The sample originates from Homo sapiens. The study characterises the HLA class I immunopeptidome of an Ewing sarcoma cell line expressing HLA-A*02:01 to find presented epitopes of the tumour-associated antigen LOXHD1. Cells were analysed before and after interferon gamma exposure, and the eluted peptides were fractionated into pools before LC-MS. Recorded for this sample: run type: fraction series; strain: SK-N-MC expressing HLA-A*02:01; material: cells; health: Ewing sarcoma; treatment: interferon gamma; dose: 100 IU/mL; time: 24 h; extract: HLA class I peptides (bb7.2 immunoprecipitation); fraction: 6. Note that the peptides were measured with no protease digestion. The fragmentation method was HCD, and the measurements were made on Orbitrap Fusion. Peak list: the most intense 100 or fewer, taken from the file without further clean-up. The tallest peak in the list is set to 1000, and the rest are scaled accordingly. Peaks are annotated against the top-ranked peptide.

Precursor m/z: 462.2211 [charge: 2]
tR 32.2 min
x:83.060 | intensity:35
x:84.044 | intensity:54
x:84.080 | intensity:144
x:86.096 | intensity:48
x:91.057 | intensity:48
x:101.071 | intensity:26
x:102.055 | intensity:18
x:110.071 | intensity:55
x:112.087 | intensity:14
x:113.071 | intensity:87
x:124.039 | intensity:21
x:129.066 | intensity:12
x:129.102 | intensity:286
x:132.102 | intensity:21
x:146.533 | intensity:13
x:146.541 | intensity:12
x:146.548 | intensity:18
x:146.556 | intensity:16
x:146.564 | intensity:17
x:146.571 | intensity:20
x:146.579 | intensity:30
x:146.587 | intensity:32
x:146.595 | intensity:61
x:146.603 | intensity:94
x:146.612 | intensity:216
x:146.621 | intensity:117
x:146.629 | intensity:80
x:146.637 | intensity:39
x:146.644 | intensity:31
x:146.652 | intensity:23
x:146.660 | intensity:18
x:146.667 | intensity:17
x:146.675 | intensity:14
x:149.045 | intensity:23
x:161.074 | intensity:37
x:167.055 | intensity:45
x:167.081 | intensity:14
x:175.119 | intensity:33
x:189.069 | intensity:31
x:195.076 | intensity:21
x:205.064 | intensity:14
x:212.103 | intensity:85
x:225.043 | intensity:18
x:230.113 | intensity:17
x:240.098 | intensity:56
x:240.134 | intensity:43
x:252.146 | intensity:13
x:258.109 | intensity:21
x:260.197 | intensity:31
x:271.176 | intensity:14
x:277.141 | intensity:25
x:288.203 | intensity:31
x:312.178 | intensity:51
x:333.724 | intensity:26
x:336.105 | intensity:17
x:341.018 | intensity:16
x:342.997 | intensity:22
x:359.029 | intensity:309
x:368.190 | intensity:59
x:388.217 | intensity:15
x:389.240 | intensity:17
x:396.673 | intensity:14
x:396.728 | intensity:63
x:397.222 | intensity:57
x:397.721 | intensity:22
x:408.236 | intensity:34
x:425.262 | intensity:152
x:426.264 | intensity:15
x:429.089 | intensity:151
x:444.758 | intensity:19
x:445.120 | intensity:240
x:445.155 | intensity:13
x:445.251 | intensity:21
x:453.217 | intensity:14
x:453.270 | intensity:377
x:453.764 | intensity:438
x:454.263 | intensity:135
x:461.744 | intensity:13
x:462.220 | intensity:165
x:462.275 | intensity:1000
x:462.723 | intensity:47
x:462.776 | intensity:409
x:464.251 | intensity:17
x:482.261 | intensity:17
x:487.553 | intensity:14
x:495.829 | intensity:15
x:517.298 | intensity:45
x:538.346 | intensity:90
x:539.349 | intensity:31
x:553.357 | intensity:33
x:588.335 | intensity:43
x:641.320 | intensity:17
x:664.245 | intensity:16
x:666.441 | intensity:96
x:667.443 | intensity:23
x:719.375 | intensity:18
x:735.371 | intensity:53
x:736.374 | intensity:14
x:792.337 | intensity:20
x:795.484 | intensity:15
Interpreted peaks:
132.102,y(1)+
260.197,y(2)+
389.240,y(3)+
517.298,y(5)+
588.335,y(6)+
735.371,y(7)+
368.190,y(7)++
189.069,b(2)+
336.105,b(3)+
664.245,b(7)+
792.337,b(8)+
396.673,b(8)++
161.074,a(2)+
453.217,prec-H2O++
462.220,prec++
84.044,imm E-H2O
84.080,imm K-NH3
86.096,imm L/I
102.055,imm E
462.723,prec++ isotope
736.374,y(7)+ isotope
Top hit: GMM(ox)AGAEKL (highly likely, 90%)
PTMs: oxidation on M3 | Formula: C37H66N10O13S2 | Calculated mass: 922.4252 Da | Explained intensity: 13% | Order not fixed by the main ion series: G1-M2, G5-A6